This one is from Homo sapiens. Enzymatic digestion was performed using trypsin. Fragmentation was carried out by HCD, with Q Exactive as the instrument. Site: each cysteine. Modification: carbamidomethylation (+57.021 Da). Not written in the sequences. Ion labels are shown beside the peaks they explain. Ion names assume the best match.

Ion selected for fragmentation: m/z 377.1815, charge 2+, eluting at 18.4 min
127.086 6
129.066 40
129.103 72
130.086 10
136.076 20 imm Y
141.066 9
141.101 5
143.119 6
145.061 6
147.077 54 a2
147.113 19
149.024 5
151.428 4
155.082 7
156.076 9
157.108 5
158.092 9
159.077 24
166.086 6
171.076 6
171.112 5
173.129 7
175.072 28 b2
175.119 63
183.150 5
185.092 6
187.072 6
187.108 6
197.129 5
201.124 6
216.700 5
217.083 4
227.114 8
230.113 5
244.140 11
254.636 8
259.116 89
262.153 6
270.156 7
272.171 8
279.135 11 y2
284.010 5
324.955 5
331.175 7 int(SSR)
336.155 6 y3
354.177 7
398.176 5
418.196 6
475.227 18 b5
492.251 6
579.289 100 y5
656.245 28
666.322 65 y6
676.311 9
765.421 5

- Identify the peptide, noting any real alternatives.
  - SSSRGPY, probability 0.95

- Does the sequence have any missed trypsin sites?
  Missed after R4; count 1.

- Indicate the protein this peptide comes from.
  Homeobox protein Hox-C6 (HOXC6, P09630), residues 64 to 70 (shared; other genes: 2).

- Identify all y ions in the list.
  y2, y3, y5 and y6.